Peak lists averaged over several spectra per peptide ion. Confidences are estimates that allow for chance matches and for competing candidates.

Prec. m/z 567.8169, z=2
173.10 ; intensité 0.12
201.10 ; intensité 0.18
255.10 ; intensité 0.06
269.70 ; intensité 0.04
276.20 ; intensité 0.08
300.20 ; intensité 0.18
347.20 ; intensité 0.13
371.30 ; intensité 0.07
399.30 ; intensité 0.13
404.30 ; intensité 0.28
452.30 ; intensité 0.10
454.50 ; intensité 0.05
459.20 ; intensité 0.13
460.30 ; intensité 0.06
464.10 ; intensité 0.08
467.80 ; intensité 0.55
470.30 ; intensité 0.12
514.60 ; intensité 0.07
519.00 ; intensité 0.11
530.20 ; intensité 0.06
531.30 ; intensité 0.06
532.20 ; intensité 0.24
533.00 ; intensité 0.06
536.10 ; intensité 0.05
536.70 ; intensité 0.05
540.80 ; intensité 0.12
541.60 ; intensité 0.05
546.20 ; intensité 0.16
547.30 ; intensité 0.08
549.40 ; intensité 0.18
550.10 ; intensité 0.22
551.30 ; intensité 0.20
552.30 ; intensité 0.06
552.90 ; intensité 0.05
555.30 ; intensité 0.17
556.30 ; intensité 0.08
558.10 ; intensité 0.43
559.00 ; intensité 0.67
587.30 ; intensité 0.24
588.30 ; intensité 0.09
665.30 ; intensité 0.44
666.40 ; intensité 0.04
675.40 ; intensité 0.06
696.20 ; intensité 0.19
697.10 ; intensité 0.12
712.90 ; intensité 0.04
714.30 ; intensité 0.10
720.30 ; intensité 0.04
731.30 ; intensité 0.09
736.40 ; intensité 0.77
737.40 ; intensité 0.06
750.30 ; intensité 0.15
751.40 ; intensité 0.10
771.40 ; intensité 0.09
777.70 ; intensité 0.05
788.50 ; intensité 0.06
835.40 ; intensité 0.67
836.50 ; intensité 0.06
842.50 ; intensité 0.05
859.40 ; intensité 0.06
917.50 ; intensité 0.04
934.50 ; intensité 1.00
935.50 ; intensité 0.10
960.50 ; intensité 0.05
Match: TVVVANFGATR (confidence 99%)
Modified residues: none; Elemental formula: C50H83N15O15; Monoisotopic mass: 1133.6193 Da; Bonds covered: 9 of 10; Organism: Schizosaccharomyces pombe; Residues the ladder does not order: T1-V2
Ions assigned: y9 = 934.50; y7 = 736.40; y8 = 835.40; precursor-H2O^2+ = 559.00; y9^2+ = 467.80; y6 = 665.30; y4 = 404.30; y5 = 551.30; b3 = 300.20; b2 = 201.10; y3 = 347.20; b4 = 399.30; a2 = 173.10; b5 = 470.30; b7-NH3 = 714.30; b5-H2O = 452.30; y9 13C = 935.50; b7 = 731.30; b8-NH3 = 771.40; y2 = 276.20; a4 = 371.30; y5 13C = 552.30; b9 = 859.40; b8 = 788.50; y8 13C = 836.50; y7 13C = 737.40; b9-NH3 = 842.50; b10 = 960.50; y9-NH3 = 917.50; y6 13C = 666.40

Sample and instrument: In terms of species, the sample is from Schizosaccharomyces pombe. The method of fragmentation was CID. Low-resolution MS/MS; allow 0.5 m/z on fragment masses.